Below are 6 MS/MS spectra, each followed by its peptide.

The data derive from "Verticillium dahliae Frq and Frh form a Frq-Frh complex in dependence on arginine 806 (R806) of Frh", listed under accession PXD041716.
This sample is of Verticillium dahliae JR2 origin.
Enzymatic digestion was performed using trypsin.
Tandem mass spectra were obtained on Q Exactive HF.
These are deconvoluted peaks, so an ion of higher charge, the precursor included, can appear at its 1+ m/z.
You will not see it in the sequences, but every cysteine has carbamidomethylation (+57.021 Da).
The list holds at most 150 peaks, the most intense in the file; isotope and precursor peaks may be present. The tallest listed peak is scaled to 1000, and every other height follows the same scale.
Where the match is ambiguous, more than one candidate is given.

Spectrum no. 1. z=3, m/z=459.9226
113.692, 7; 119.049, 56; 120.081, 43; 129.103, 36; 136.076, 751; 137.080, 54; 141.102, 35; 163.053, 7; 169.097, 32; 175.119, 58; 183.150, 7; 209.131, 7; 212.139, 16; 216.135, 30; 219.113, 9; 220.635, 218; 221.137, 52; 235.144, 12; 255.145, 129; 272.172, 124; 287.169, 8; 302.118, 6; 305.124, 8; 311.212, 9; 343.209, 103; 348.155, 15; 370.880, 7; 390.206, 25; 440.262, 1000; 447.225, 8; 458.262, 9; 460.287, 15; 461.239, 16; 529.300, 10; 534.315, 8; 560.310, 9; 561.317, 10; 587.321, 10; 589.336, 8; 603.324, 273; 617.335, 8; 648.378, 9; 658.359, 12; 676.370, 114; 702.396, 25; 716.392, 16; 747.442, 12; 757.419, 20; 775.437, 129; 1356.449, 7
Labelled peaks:
y1 +R	175.119
y2 +P	272.172
y3 +A	343.209
y4 +P	440.262
y4^2	220.635
y5 +Y	603.324
y6 +V	702.396
b2 +SK	216.135
b4 +LE	458.262
b6 +FA	676.370
b7 +V	775.437
y2-17	255.145
b3-18	311.212
b5-18	587.321
b6-18	658.359
b7-18	757.419
a7	747.442
internal-PA-28	141.102
internal-PA	169.097
internal-FA	219.113
internal-EFA	348.155
internal-LEF	390.206
internal-EFAV	447.225
internal-LEFA	461.239
immonium F	120.081
immonium Y	136.076
immonium Y 13C	137.080
y4^2 13C	221.137
Proposed sequence: SKLEFAVYPAPR [98%]
Modified residues: none | Cleavages seen: 8 of 11 | Order not shown by the fragments: S1-K2, L3-E4, F5-A6

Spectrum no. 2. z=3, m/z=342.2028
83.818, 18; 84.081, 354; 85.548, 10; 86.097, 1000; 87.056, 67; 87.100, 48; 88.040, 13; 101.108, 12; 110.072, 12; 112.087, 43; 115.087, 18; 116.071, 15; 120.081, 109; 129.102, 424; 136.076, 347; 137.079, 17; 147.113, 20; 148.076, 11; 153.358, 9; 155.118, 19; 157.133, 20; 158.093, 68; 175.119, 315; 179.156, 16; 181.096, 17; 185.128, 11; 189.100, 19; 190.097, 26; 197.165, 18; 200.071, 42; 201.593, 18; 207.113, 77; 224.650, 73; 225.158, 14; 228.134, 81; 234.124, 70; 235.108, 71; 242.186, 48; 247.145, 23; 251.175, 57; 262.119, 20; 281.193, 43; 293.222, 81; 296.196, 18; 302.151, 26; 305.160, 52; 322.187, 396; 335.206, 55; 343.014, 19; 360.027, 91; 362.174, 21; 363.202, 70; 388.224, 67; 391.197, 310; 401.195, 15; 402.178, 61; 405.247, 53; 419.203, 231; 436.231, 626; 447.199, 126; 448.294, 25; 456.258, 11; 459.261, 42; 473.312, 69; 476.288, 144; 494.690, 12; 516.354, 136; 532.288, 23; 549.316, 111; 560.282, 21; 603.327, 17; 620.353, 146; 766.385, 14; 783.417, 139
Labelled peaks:
y1 +R	175.119
y2 +F	322.187
y3 +N	436.231
y4 +L	549.316
y5 +A	620.353
y6 +Y	783.417
y7^2 +K	456.258
b2 +LK	242.186
b3 +Y	405.247
b4 +A	476.288
y1-17	158.093
y2-17	305.160
y3-17	419.203
y4-17	532.288
y5-17	603.327
y6-17	766.385
b2-17	225.158
b3-17	388.224
b4-17	459.261
a4	448.294
internal-AL-28	157.133
internal-AL	185.128
internal-YA-28	207.113
internal-LN	228.134
internal-NF-28	234.124
internal-YA	235.108
internal-NF	262.119
internal-KYA	363.202
immonium K-17	84.081
immonium L/I	86.097
immonium N	87.056
immonium K	101.108
immonium R-17	112.087
immonium F	120.081
immonium Y	136.076
immonium L/I 13C	87.100
immonium Y 13C	137.079
Proposed sequence: LKYALNFR [99%]
Modified residues: none | Cleavages seen: 7 of 7 | Order not shown by the fragments: none

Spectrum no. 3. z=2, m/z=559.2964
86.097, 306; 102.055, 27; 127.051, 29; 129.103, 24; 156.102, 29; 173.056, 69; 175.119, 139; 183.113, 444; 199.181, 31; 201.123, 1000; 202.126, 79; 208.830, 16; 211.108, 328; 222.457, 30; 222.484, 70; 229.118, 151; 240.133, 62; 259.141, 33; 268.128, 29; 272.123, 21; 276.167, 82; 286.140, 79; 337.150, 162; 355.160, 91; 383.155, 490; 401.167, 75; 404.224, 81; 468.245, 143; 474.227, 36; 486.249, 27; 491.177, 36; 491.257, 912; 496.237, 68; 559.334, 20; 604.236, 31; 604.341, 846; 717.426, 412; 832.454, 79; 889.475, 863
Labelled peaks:
y1 +R	175.119
y2 +T	276.167
y3 +Q	404.224
y4 +S	491.257
y5 +I	604.341
y6 +I	717.426
y7 +D	832.454
y8 +G	889.475
b2 +EV	229.118
b3 +G	286.140
b4 +D	401.167
y2-17	259.141
y4-17	474.227
b2-18	211.108
b3-18	268.128
b4-18	383.155
b5-18	496.237
a1	102.055
a2	201.123
internal-GD	173.056
internal-VGD	272.123
immonium L/I	86.097
a2 13C	202.126
Proposed sequence: EVGDIISQTR [99%]
Modified residues: none | Cleavages seen: 8 of 9 | Order not shown by the fragments: E1-V2

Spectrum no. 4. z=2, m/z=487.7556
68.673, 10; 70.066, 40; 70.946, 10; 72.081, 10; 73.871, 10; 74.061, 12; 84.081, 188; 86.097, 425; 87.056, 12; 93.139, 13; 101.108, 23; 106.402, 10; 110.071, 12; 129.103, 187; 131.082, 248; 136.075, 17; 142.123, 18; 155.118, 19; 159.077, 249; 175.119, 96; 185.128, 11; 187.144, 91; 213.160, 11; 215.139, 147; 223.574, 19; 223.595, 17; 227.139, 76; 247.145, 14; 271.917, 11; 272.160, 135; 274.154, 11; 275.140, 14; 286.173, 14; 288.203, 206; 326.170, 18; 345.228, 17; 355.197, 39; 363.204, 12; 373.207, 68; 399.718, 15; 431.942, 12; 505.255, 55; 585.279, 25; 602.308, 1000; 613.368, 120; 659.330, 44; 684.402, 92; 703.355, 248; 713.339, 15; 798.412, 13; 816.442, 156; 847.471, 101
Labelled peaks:
y1 +R	175.119
y2 +I	288.203
y3 +G	345.228
y4 +C	505.255
y5 +P	602.308
y6 +T	703.355
y7 +L	816.442
b2 +SA	159.077
b3 +L	272.160
b4 +T	373.207
y5-17	585.279
y7-18^2	399.718
b4-18	355.197
a2	131.082
internal-AL	185.128
internal-LT-28	187.144
internal-LT	215.139
immonium P	70.066
immonium T	74.061
immonium L/I	86.097
Proposed sequence: SALTPCGIR [90%]
Modified residues: only the fixed ones | Cleavages seen: 7 of 8 | Order not shown by the fragments: S1-A2

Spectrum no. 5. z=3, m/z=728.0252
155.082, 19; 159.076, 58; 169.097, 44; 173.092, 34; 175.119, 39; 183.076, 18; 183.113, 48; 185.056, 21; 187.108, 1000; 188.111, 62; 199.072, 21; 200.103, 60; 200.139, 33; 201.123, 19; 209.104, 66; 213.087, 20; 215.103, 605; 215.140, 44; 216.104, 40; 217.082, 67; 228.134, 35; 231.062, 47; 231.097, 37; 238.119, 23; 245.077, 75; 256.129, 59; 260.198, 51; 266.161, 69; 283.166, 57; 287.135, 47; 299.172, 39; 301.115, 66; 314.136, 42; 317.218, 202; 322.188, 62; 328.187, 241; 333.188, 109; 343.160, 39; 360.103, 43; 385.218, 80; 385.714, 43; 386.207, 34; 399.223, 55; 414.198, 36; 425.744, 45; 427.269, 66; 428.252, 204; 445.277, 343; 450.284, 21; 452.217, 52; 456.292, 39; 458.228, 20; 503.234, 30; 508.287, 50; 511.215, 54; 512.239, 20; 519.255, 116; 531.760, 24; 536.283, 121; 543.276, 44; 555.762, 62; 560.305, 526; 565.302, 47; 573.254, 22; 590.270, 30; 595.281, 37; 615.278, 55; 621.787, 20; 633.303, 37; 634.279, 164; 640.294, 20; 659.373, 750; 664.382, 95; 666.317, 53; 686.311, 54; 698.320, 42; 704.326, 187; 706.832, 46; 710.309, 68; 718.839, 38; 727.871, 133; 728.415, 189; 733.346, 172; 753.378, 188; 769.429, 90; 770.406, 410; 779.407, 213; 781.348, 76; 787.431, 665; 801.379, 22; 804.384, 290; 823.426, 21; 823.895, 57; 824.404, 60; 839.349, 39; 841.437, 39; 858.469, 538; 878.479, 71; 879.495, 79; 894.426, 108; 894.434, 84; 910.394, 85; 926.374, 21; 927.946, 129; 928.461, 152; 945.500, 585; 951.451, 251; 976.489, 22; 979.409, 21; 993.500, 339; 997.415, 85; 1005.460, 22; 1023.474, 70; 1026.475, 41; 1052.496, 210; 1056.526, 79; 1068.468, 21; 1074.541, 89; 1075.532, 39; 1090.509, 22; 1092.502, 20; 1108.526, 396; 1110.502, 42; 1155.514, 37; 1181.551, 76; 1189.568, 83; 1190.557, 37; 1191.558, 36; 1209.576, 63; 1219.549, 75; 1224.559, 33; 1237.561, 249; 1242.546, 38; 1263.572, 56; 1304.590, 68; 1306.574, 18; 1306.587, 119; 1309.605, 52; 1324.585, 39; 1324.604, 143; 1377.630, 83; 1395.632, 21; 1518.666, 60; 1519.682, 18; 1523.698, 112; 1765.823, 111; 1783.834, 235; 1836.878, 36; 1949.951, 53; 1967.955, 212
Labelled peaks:
y2 +LK	260.198
y3 +G	317.218
y4 +Q	445.277
y5 +D	560.305
y6 +V	659.373
y7 +Q	787.431
y8 +A	858.469
y9 +S	945.500
y10 +E	1074.541
y11 +D	1189.568
y12 +D	1304.590
y15^2 +KDV	823.895
y16 +H	1783.834
y17^2 +A	927.946
y18 +L	1967.955
b2 +DV	215.103
b3 +L	328.187
b4 +A	399.223
b5 +H	536.283
b6 +K	664.382
b7 +D	779.407
b8 +V	878.479
b9 +D	993.500
b10 +D	1108.526
b11 +E	1237.561
b12 +S	1324.604
b13 +A	1395.632
b13^2	698.320
b14 +Q	1523.698
y4-18	427.269
y4-17	428.252
y5-17	543.276
y7-17	770.406
y7-18^2	385.218
y8-17	841.437
y10-18	1056.526
y16-18	1765.823
y17-18	1836.878
y18-18	1949.951
b10-18	1090.509
b11-18	1219.549
b12-18	1306.587
b13-18	1377.630
a2	187.108
a5	508.287
a11	1209.576
internal-SA	159.076
internal-ES-18	199.072
internal-AQ	200.103
internal-QV-28	200.139
internal-AH	209.104
internal-ES	217.082
internal-QV	228.134
internal-DD	231.062
internal-DE	245.077
internal-HK	266.161
internal-SAQ	287.135
internal-AQV	299.172
internal-DQG	301.115
internal-LAH	322.188
internal-QVD	343.160
internal-DDE	360.103
internal-AQVD	414.198
internal-LAHK	450.284
internal-KDVD	458.228
a2 13C	188.111
b2 13C	216.104
y15^2 13C	824.404
Proposed sequence: DVLAHKDVDDESAQVDQGLK [99%]
Modified residues: none | Cleavages seen: 17 of 19 | Order not shown by the fragments: D1-V2, L19-K20

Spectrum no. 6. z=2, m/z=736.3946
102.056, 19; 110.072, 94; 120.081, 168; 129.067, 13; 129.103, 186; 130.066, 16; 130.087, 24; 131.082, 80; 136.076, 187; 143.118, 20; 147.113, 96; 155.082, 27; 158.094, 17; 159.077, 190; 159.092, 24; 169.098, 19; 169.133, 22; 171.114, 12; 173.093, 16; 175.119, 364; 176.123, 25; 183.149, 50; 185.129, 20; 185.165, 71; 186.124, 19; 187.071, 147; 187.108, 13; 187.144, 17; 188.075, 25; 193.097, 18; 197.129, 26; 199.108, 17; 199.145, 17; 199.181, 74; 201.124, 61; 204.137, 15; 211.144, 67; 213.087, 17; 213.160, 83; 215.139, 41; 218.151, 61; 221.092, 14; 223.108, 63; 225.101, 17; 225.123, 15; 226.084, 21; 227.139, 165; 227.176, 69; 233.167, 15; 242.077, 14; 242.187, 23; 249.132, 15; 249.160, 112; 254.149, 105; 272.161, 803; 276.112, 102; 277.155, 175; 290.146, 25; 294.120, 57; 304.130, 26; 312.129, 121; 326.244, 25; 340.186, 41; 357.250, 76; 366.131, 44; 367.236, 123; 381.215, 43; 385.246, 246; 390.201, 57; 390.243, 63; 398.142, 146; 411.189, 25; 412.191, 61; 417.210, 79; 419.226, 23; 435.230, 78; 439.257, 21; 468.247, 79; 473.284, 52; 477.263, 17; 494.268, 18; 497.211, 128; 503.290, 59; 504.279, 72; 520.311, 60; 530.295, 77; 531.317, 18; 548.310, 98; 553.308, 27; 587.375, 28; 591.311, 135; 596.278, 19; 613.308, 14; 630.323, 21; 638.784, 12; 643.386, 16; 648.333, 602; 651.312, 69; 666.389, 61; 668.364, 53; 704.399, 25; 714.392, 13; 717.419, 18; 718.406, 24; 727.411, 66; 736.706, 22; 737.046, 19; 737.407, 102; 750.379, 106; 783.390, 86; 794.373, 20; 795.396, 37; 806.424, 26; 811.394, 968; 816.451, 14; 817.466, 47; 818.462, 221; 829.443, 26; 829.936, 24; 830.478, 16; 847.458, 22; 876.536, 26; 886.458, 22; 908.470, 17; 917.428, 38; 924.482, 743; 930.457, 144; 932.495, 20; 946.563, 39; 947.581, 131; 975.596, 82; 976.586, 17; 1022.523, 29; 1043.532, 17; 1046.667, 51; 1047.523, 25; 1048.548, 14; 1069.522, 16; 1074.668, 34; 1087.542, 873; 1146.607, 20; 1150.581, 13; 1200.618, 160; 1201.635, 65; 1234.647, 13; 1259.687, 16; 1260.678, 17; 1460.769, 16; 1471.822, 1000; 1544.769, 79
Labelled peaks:
y1 +R	175.119
y2 +D	290.146
y4 +TL	504.279
y5 +S	591.311
y6 +G	648.333
y7 +Y	811.394
y8 +L	924.482
y9 +Y	1087.542
y10 +L	1200.618
b2 +SA	159.077
b3 +L	272.161
b4 +L	385.246
b5 +Y	548.310
y1-17	158.094
y6-18	630.323
y7-17	794.373
b3-18	254.149
b4-18	367.236
b5-18	530.295
b6-18	643.386
a2	131.082
a4	357.250
a5	520.311
internal-AL	185.129
internal-TL-28	187.144
internal-YG-28	193.097
internal-TL-18	197.129
internal-LL-28	199.181
internal-TL	215.139
internal-YG	221.092
internal-LL	227.176
internal-LY-28	249.160
internal-LY	277.155
internal-LLY	390.243
immonium Y	136.076
y1 13C	176.123
Proposed sequence: SALLYLYGSTLDR [99%]
Modified residues: none | Cleavages seen: 10 of 12 | Order not shown by the fragments: S1-A2, T10-L11